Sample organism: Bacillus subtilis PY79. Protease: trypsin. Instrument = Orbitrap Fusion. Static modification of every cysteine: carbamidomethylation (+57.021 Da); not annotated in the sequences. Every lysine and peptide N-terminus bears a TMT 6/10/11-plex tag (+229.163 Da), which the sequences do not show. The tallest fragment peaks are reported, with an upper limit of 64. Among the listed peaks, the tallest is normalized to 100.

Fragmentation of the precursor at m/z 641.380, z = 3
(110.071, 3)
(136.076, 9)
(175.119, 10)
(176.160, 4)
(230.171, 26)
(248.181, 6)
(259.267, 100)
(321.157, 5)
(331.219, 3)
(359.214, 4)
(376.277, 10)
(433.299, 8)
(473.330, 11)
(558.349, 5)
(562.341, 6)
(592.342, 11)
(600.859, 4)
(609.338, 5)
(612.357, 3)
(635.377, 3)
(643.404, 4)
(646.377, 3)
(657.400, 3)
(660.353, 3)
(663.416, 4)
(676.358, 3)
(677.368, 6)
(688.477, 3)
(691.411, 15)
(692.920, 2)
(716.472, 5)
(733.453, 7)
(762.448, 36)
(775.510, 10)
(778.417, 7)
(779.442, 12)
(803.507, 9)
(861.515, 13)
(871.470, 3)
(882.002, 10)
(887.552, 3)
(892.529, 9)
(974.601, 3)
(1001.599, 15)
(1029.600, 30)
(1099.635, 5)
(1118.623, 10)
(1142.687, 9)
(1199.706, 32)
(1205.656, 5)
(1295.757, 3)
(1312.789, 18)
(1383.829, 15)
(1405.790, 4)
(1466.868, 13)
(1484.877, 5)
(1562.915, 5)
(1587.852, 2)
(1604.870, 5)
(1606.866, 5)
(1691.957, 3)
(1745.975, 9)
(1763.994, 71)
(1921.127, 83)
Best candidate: HPGAVAVLAVTDEGK
Confidence in the match: probable
Formula: C80[13C]8H146N20[15N]2O25
Theoretical neutral mass: 1921.1039 Da
Intensity explained: 20%
Bond coverage: 10 of 14
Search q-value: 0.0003
Neutral mass: 1921.118 Da
Peak identities: 376.277 y_1+; 433.299 y_2+; 562.341 y_3+; 677.368 y_4+; 778.417 y_5+; 592.342 b_4+; 691.411 b_5+; 762.448 b_6+; 861.515 b_7+; 974.601 b_8+; 663.416 a_5+; 635.377 precursor-H2O+++; 110.071 immonium H; 230.171 whole tag
Probably co-isolated: EKSPEIGLATVYR (3+), giving 175.119 y_1+; 609.338 y_5+; 716.472 b_2+; 779.442 y_7+; 803.507 b_3+; 892.529 y_8+; 1029.600 b_5+; 1118.623 y_10+; 1142.687 b_6+; 1199.706 b_7+; 1205.656 y_11+; 1312.789 b_8+; 1383.829 b_9+; 1484.877 b_10+; 1562.915 y_12+